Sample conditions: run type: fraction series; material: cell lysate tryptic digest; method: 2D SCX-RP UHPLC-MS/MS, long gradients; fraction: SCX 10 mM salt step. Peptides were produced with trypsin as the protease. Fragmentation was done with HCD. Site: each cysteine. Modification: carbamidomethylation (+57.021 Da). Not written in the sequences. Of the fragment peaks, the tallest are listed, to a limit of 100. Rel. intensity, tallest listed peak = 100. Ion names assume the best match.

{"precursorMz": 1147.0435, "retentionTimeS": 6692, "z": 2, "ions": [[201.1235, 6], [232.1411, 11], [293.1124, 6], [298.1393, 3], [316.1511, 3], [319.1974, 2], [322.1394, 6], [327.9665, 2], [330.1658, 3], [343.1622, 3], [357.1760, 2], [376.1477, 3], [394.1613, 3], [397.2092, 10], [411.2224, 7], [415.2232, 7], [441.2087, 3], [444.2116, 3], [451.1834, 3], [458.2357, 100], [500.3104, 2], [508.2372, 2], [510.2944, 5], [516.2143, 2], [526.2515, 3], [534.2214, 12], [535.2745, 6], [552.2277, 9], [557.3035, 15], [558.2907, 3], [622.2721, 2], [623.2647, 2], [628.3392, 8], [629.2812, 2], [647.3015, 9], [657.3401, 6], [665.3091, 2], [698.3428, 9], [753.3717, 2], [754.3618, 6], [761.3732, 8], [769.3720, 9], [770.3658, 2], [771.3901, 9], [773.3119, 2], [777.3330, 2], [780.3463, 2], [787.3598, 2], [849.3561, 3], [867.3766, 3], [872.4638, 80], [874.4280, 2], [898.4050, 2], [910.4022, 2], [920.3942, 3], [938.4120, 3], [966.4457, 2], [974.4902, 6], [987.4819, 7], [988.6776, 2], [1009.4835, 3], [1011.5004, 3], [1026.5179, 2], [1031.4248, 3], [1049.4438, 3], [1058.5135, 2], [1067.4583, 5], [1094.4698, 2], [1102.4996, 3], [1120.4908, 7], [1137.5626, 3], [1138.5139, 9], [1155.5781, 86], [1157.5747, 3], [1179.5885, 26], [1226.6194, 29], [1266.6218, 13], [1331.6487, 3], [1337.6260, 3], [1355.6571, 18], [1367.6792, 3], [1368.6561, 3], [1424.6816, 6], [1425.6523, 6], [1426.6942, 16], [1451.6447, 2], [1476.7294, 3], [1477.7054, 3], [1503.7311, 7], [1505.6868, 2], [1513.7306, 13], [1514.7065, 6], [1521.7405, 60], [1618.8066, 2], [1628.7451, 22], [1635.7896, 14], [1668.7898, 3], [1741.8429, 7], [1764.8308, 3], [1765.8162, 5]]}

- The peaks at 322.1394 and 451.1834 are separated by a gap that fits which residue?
  The gap equals 129.0440 and corresponds to glutamine (Q) with deamidation, which has a residue mass of 129.0426.

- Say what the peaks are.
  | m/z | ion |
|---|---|
| 232.1411 | y2 |
| 293.1124 | internal YQ(deam) |
| 298.1393 | internal EAP |
| 316.1511 | internal IDS |
| 322.1394 | b3 |
| 330.1658 | internal TID |
| 376.1477 | internal YQ(deam)T-H2O |
| 394.1613 | internal YQ(deam)T |
| 397.2092 | internal AVPE |
| 441.2087 | y4-NH3 |
| 451.1834 | b4 |
| 458.2357 | y4 |
| 534.2214 | b5-H2O |
| 552.2277 | b5 |
| 557.3035 | y5 |
| 628.3392 | y6 |
| 647.3015 | b6-H2O |
| 665.3091 | b6 |
| 780.3463 | b7 |
| 849.3561 | b8-H2O |
| 867.3766 | b8 |
| 872.4638 | y8 |
| 920.3942 | b9-H2O |
| 938.4120 | b9 |
| 987.4819 | y9 |
| 1049.4438 | b10-H2O |
| 1058.5135 | y10 |
| 1067.4583 | b10 |
| 1120.4908 | b11-H2O |
| 1137.5626 | y11-H2O |
| 1138.5139 | parent-NH3²⁺ |
| 1155.5781 | y11 |
| 1226.6194 | y12 |
| 1337.6260 | y13-H2O |
| 1355.6571 | y13 |
| 1426.6942 | y14 |
| 1513.7306 | y15 |
| 1628.7451 | y16 |
| 1741.8429 | y17 |

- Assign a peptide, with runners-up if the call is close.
  SAYQ(deam)TIDSAEAPADPFAVPEGR
Conf.: 99%